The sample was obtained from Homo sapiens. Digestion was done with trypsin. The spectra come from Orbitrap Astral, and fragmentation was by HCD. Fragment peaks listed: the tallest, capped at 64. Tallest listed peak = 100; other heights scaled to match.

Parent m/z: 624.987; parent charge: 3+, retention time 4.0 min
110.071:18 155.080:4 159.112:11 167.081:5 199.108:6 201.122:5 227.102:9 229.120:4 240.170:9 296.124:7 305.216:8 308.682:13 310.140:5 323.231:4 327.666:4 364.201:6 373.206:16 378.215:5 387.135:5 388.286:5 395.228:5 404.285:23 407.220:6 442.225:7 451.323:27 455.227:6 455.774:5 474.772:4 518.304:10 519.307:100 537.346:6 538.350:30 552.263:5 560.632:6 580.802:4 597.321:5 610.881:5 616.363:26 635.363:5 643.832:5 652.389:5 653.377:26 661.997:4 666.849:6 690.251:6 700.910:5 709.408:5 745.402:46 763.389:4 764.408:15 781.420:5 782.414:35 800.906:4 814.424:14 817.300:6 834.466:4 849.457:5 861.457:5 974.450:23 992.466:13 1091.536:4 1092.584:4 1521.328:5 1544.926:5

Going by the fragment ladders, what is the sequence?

Precursor m/z = 624.987, charge = 3+, neutral mass = 1871.939 Da.

The y-ion series, read from the C-terminus, with a start of 19.018 (water plus a proton):
y1 451.323: +432.305 = K(+304.21)
y2 538.350: +87.027 = S
y3 653.377: +115.027 = D
y4 782.414: +129.037 = E
MH+ exceeds the last y ion by 1090.53, corresponding to a stretch of undetermined residues

Here is the b series, read from the N-terminus and starting from a proton (1.007):
b1 404.285: +403.278 = V with the terminal +304.21
b2 519.307: +115.022 = D
b3 616.363: +97.056 = P
b4 745.402: +129.039 = E
b6 992.466: +247.064 = possibly C(+57.02) + S
b7 1091.536: +99.070 = V

Result: (+304.21)-VDPE{247.064}VEDSK(+304.21), incomplete where a mass is shown.

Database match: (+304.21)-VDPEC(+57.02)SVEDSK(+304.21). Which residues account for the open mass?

247.064: C(+57.02)S, 247.063 by calculation
Total: 1871.943 Da calculated, 1871.939 Da from the precursor.

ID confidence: 99%
Peak labels: 519.307 [b2] | 745.402 [b4] | 782.414 [y4] | 538.350 [y2] | 451.323 [y1] | 616.363 [b3] | 653.377 [y3] | 974.450 [b6-H2O] | 404.285 [b1] | 764.408 [y4-H2O] | 992.466 [b6] | 227.102 [int PE] | 305.216 [cleaved tag] | 199.108 [int PE-CO] | 387.135 [int PEC(+57.02)] | 635.363 [y3-H2O] | 201.122 [int VE-CO] | 1091.536 [b7] | 229.120 [int VE]